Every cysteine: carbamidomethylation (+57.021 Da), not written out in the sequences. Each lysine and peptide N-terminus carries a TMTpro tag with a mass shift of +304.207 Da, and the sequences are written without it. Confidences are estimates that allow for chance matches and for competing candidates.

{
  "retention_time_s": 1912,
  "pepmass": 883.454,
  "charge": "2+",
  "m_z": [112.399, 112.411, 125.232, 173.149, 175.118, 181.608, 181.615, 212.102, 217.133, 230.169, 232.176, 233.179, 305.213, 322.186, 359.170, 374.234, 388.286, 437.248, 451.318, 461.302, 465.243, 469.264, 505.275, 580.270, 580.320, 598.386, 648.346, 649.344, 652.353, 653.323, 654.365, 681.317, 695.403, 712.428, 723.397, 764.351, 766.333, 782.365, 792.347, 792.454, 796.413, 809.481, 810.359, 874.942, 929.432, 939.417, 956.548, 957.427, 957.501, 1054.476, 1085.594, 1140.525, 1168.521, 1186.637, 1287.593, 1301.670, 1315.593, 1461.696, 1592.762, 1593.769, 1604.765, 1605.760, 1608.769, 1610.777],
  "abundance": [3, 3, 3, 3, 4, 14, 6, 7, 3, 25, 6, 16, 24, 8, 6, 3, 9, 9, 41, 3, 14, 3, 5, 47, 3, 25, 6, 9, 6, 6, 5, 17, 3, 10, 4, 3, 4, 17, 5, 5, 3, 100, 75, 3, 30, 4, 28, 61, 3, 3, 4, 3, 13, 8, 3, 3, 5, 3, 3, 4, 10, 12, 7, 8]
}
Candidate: CDTEFPNFK, 99%
PTMs: only the fixed ones
Explained intensity: 74%
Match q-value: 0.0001
Stretches of unproven order: none
Marked peaks: internal PN (212.102); intact tag (305.213); internal FPN (359.170); a1 (437.248); y1 (451.318); b1 (465.243); b2 (580.270); y2 (598.386); a3 (653.323); b3 (681.317); y3-NH3 (695.403); y3 (712.428); a4 (782.365); b4-H2O (792.347); y4-NH3 (792.454); y4 (809.481); b4 (810.359); p-NH3^2+ (874.942); a5 (929.432); b5-H2O (939.417); y5 (956.548); b5 (957.427); b6 (1054.476); y6 (1085.594); a7 (1140.525); b7 (1168.521); y7 (1186.637); a8 (1287.593); y8 (1301.670); b8 (1315.593)

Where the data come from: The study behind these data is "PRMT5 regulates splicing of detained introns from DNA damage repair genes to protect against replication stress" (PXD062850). The sample is from Homo sapiens. The study asks why Merkel cell carcinoma cells are sensitive to PRMT5 inhibition. Cells were treated with a PRMT5 inhibitor for 4, 8 or 12 days and profiled by multiplexed TMT proteomics, alongside CRISPR screening and transcriptome analysis of detained intron splicing. The sample: material: Merkel cell carcinoma cells. The proteins were cleaved with trypsin. Instrument: Orbitrap Eclipse; fragmentation: HCD.